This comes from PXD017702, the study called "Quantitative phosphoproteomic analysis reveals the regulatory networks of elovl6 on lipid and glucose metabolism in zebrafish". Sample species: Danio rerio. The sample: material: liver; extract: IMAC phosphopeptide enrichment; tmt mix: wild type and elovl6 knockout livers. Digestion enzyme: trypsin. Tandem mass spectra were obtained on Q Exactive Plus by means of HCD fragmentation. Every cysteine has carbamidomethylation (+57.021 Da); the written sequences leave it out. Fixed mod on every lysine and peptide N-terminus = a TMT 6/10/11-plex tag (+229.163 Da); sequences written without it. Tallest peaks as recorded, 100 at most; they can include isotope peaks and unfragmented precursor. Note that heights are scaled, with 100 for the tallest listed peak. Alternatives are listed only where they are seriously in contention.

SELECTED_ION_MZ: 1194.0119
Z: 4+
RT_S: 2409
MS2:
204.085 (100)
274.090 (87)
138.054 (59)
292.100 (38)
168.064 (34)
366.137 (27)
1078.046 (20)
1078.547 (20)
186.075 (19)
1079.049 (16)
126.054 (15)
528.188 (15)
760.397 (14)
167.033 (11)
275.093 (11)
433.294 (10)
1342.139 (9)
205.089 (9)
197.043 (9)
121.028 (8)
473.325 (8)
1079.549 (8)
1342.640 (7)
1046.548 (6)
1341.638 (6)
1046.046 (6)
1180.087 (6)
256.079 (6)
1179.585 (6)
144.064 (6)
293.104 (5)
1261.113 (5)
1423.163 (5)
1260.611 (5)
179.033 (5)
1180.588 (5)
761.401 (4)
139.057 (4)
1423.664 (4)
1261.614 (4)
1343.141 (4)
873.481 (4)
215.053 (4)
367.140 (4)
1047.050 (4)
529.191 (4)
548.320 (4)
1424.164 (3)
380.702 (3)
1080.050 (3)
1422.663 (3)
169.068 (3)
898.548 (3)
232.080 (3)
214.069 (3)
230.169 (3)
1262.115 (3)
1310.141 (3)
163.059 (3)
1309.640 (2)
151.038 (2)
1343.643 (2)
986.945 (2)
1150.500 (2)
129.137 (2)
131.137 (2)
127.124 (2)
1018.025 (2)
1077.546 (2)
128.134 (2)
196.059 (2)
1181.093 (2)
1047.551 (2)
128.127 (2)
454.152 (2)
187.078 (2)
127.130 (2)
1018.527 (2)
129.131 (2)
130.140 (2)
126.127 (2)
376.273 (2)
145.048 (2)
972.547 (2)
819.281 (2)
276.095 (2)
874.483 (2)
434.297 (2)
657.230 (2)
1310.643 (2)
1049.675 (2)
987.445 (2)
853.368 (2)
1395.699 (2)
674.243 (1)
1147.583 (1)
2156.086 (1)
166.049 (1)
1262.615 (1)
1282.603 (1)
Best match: GN[+2819.9735]TSM[+15.9949]MIVLPDDGK at M+1 [90%]
PTMs: an N-glycan of composition HexNAc4Hex7NeuAc3 on N2 and oxidation on M5; From protein: Alpha-1-antitrypsin precursor (serpina1, Q5SPJ4); Residues: 282-295; Protein's organism: Danio rerio; Precursor neutral mass: 4772.018 Da (M+1 peak); Order not shown by the fragments: G1-I7, P10-D11
Identified fragments: 376.273 = y_1, 433.294 = y_2, 548.320 = y_3, 760.397 = y_5, 380.702 = y_5²⁺, 873.481 = y_6, 972.547 = y_7, 138.054 = HexNAc fragment, 144.064 = HexNAc fragment, 168.064 = HexNAc-2H2O, 186.075 = HexNAc-H2O, 204.085 = HexNAc, 274.090 = NeuAc-H2O, 292.100 = NeuAc, 366.137 = HexHexNAc, 528.188 = Hex2HexNAc, 657.230 = HexHexNAcNeuAc, 1078.046 = Y1²⁺, 1179.585 = Y2²⁺, 1260.611 = Y3²⁺, 1341.638 = Y4²⁺, 1422.663 = Y5²⁺, 230.169 = intact tag, 126.127 = reporter, 127.124 = reporter, 127.130 = reporter, 128.127 = reporter, 128.134 = reporter, 129.131 = reporter, 129.137 = reporter, 130.140 = reporter, 131.137 = reporter, 139.057 = HexNAc fragment isotope, 169.068 = HexNAc-2H2O isotope, 187.078 = HexNAc-H2O isotope, 205.089 = HexNAc isotope, 275.093 = NeuAc-H2O isotope, 276.095 = NeuAc-H2O 2nd isotope, 293.104 = NeuAc isotope, 367.140 = HexHexNAc isotope, 434.297 = y_2 isotope, 529.191 = Hex2HexNAc isotope, 761.401 = y_5 isotope, 874.483 = y_6 isotope, 1078.547 = Y1²⁺ isotope, 1079.049 = Y1²⁺ 2nd isotope, 1079.549 = Y1²⁺ 3rd isotope, 1180.087 = Y2²⁺ isotope, 1180.588 = Y2²⁺ 2nd isotope, 1181.093 = Y2²⁺ 3rd isotope, 1261.113 = Y3²⁺ isotope, 1261.614 = Y3²⁺ 2nd isotope, 1262.115 = Y3²⁺ 3rd isotope, 1342.139 = Y4²⁺ isotope, 1342.640 = Y4²⁺ 2nd isotope, 1343.141 = Y4²⁺ 3rd isotope, 1423.163 = Y5²⁺ isotope, 1423.664 = Y5²⁺ 2nd isotope, 1424.164 = Y5²⁺ 3rd isotope